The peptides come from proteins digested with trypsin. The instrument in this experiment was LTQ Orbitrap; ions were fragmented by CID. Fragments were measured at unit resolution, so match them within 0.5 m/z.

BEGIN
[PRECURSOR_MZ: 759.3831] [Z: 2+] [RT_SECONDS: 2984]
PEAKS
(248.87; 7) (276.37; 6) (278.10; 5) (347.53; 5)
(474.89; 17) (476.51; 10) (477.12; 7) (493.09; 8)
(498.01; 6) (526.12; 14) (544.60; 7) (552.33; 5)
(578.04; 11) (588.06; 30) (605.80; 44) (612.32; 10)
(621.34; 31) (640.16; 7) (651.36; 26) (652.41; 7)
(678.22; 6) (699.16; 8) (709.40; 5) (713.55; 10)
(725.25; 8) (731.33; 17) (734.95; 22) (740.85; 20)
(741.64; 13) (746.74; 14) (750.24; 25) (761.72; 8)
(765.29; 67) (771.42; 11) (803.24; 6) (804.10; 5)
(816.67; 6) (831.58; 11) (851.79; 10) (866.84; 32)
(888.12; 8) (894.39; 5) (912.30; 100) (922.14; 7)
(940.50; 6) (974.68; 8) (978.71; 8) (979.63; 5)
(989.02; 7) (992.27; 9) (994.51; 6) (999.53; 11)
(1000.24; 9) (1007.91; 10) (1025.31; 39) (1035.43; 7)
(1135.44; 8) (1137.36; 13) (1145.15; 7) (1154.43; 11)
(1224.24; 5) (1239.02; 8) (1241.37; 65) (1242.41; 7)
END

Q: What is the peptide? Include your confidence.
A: YLSEIFNPFMTR
Estimated confidence: 99%

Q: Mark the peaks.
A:
493.09: b4
578.04: y9++ or a5
588.06: b5-H2O
612.32: y10-H2O++
621.34: y10++
651.36: y5
652.41: y5 M+1
725.25: a6
750.24: parent-H2O++
765.29: y6
894.39: y7-H2O
912.30: y7
1025.31: y8
1137.36: y9-NH3
1154.43: y9
1241.37: y10

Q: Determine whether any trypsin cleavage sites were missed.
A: None were missed.

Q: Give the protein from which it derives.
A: Penicillin-binding protein 2B (C8U37_101115, A0A2T5IR55), residues 577 to 588.

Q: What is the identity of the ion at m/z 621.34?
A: m/z 621.34 = y10++; the last 10 residues (SEIFNPFMTR), charge 2+.

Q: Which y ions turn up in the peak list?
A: y5, y6, y7, y8, y9 and y10.